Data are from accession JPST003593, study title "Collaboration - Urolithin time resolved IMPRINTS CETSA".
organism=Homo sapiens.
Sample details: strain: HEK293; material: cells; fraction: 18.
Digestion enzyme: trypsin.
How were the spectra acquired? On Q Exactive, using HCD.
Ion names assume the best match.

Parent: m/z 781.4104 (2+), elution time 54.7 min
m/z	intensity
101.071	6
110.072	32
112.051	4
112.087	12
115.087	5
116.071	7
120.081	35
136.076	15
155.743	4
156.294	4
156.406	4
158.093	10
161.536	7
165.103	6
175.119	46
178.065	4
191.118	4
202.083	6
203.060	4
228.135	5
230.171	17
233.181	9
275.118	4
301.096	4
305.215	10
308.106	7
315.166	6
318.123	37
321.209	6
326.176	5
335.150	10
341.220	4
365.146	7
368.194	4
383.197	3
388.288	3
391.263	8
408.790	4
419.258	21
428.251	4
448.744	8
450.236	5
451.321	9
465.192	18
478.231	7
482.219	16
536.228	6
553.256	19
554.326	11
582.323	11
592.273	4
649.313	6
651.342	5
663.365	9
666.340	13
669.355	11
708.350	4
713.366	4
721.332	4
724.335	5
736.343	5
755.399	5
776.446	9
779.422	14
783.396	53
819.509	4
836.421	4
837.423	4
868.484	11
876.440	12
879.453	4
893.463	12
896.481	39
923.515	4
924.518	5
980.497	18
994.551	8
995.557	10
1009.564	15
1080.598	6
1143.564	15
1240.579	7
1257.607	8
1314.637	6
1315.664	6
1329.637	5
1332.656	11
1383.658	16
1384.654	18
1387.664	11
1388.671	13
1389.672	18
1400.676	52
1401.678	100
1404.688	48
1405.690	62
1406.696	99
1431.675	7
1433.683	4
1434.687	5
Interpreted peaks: [(175.119, "y1 +R"), (335.150, "y2 +C[Carbamidomethyl]"), (482.219, "y3 +F"), (553.256, "y4 +A"), (666.340, "y5 +L"), (779.422, "y6 +L"), (893.463, "y7 +N"), (980.497, "y8 +S"), (1143.564, "y9 +Y"), (419.258, "b1 +[TMTpro]-N"), (582.323, "b2 +Y"), (669.355, "b3 +S"), (783.396, "b4 +N"), (896.481, "b5 +L"), (1009.564, "b6 +L"), (1080.598, "b7 +A"), (158.093, "y1-NH3"), (318.123, "y2-NH3"), (465.192, "y3-NH3"), (536.228, "y4-NH3"), (649.313, "y5-NH3"), (876.440, "y7-NH3"), (651.342, "b3-H2O"), (879.453, "b5-NH3"), (391.263, "a1"), (554.326, "a2"), (755.399, "a4"), (868.484, "a5"), (315.166, "int. SNL"), (341.220, "int. NLL"), (365.146, "int. YSN"), (428.251, "int. SNLL"), (478.231, "int. YSNL"), (112.087, "R-NH3 immonium"), (120.081, "F immonium"), (136.076, "Y immonium"), (305.215, "cleaved tag")]
Interpretation: [TMTpro]-NYSNLLAFC[Carbamidomethyl]R [0.99]
Elemental formula: C63[13C]7H109N17[15N]2O19S
Error: +1.2 ppm
Bonds covered: 9 of 9
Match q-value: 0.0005
Protein match: Metaxin-2 (MTX2, O75431)
Position in protein: 238-247
Species: Homo sapiens
Order taken from the database: none